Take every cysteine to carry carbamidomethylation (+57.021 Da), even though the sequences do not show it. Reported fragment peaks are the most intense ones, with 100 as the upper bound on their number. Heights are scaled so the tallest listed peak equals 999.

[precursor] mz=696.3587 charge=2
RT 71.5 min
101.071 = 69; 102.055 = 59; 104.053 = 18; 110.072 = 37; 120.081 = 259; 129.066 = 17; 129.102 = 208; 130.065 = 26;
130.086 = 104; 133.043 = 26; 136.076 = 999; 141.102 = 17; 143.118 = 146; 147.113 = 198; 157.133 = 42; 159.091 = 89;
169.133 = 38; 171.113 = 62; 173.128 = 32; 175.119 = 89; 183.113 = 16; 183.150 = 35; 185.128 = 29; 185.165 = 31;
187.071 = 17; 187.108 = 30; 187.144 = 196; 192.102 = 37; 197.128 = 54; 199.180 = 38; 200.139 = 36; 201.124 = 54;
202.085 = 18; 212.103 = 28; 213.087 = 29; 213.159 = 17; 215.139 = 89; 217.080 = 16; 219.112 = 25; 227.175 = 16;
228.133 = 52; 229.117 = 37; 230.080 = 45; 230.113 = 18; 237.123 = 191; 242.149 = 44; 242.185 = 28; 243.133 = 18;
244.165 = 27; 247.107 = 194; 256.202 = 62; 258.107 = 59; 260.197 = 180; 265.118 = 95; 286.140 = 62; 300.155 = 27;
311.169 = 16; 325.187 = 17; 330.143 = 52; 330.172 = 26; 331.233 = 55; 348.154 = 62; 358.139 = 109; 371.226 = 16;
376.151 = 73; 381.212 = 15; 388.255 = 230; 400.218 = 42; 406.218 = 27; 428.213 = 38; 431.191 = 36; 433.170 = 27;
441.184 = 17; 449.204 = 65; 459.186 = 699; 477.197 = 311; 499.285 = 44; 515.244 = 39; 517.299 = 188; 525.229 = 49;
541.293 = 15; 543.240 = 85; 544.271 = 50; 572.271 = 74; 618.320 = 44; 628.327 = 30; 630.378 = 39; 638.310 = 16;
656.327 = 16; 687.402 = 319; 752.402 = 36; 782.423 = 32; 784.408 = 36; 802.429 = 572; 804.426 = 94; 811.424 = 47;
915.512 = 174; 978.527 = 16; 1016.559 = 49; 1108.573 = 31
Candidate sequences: {"(pyro)-QTYTLDGIEGALK": "99%"}
PTMs: cyclisation to pyroglutamate on the N-terminus; Share of listed intensity explained: 75%; Cleavages seen: 11 of 12; Order not fixed by the main ion series: Q1-T2
Peaks accounted for: 101.071 (Imm-Q), 102.055 (Imm-E), 129.066 (int(GA)), 129.102 (y1-H2O), 130.086 (y1-NH3), 136.076 (Imm-Y), 143.118 (int(GI-CO)), 147.113 (y1), 157.133 (int(AL-CO)), 171.113 (int(GI)), 185.128 (int(AL)), 187.071 (int(EG)), 187.144 (int(TL-CO)), 197.128 (int(TL-H2O)), 201.124 (int(LD-CO)), 213.087 (b2), 215.139 (int(TL)), 229.117 (int(LD)), 237.123 (int(TY-CO)), 242.149 (int(GAL)), 242.185 (y2-H2O), 243.133 (int(IE)), 247.107 (int(TY-H2O)), 258.107 (int(EGA)), 260.197 (y2), 265.118 (int(TY)), 286.140 (int(LDG)), 300.155 (int(GIE)), 331.233 (y3), 348.154 (a3), 358.139 (b3-H2O), 371.226 (y4-NH3), 376.151 (b3), 388.255 (y4), 449.204 (a4), 459.186 (b4-H2O), 477.197 (b4), 499.285 (y5-H2O), 517.299 (y5), 572.271 (b5-H2O), 630.378 (y6), 687.402 (y7), 802.429 (y8), 915.512 (y9), 1016.559 (y10)

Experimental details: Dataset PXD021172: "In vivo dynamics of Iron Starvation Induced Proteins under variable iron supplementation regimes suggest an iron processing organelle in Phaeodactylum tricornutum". Biological source: Phaeodactylum tricornutum. The sample: material: cells. Enzyme used for proteolysis: trypsin. What were the spectra measured on? Q Exactive Plus.